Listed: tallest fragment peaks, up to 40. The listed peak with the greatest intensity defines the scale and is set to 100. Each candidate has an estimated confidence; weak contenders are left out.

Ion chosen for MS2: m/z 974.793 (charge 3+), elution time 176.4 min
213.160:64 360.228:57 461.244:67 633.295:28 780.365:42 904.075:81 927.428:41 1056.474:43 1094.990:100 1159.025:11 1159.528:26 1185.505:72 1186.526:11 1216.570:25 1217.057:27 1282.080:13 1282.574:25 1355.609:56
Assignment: VIFMDKGSIIEDC[+57.0215]TKEEFFGDQSAR
Estimated confidence: 0.90
Calculated mass: 2921.3575 Da | Cleavages seen: 11 of 24 | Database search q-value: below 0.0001 | Protein match: Glutamate / aspartate ABC transporter-ATP binding subunit (gltL, Q88NY5) | Residues: 218-242 | Protein's organism: Pseudomonas putida | Precursor neutral mass: 2921.357 Da
Annotated peaks:
213.160 64 b2
360.228 57 b3
461.244 67 y4
633.295 28 y6
780.365 42 y7
904.075 81 y23+++
927.428 41 y8
1056.474 43 y9
1094.990 100 y19++
1159.025 11 y20++
1159.528 26 y20++ 13C
1185.505 72 y10
1186.526 11 n/a
1216.570 25 y21++
1217.057 27 n/a
1282.080 13 y22++
1282.574 25 y22++ 13C
1355.609 56 y23++

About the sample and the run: Species sampled: Pseudomonas putida KT2440. Sample conditions: strain: PaW85 (KT2440 isogenic); material: whole cells; genotype: rluA deletion; medium: M9 glucose + casamino acids; time: mid-log phase. Proteins were digested with trypsin. The instrument in this experiment was LTQ Orbitrap XL.